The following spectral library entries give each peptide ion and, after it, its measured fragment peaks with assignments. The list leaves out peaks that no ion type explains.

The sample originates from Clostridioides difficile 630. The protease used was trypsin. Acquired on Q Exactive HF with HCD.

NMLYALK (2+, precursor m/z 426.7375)
104.053,260 [immonium M]
129.103,557 [y1-H2O]
130.086,533 [y1-NH3]
136.076,195 [immonium Y]
147.113,1000 [y1]
218.096,377 [a2]
229.065,141 [b2-NH3]
242.186,102 [y2-H2O]
246.091,102 [b2]
260.197,738 [y2]
331.235,380 [y3]
348.192,421 [int. LYA]
494.297,689 [y4]
607.385,524 [y5]
738.423,55 [y6]
Confidence: high, 99%

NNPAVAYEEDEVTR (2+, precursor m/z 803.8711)
141.102,131 [int. PA-CO]
169.097,347 [int. PA]
173.129,43 [int. VT-CO]
175.120,81 [y1]
201.099,43 [a2]
201.124,63 [int. VT]
212.067,153 [b2-NH3]
229.094,280 [b2]
268.166,207 [int. PAV]
283.140,41 [int. NPA]
309.119,177 [b3-NH3]
326.147,158 [b3]
339.203,100 [int. PAVA]
369.189,50 [a4]
375.234,49 [y3]
380.157,256 [b4-NH3]
382.209,37 [int. NPAV]
397.179,173 [b4]
479.225,101 [b5-NH3]
496.251,65 [b5]
504.278,155 [y4]
550.262,52 [b6-NH3]
619.307,82 [y5]
689.830,77 [y12 2+]
748.348,134 [y6]
859.377,24 [y7-H2O]
877.390,271 [y7]
1040.454,562 [y8]
1093.481,40 [y9-H2O]
1111.491,1000 [y9]
1210.560,425 [y10]
1281.595,191 [y11]
1378.649,308 [y12]
Confidence: high, 99%

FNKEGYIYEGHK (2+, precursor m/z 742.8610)
110.072,200 [immonium H]
120.081,1000 [immonium F]
129.103,642 [y1-H2O]
136.076,45 [immonium Y]
147.113,125 [y1]
195.088,70 [int. GH]
243.145,66 [int. NK]
245.092,52 [b2-NH3]
262.116,86 [b2]
266.162,39 [y2-H2O]
284.172,128 [y2]
341.195,163 [y3]
350.136,36 [int. EGY]
365.179,33 [y6-NH3 2+]
470.235,125 [y4]
501.249,40 [b4-H2O]
502.227,47 [b4-NH3]
519.257,194 [b4]
612.308,192 [y10 2+]
615.280,35 [y5-H2O]
633.300,208 [y5]
669.331,46 [y11 2+]
746.387,179 [y6]
909.451,45 [y7]
948.461,45 [y8-H2O]
966.467,529 [y8]
1077.498,163 [y9-H2O]
1095.502,437 [y9]
1223.614,67 [y10]
Confidence: high, 99%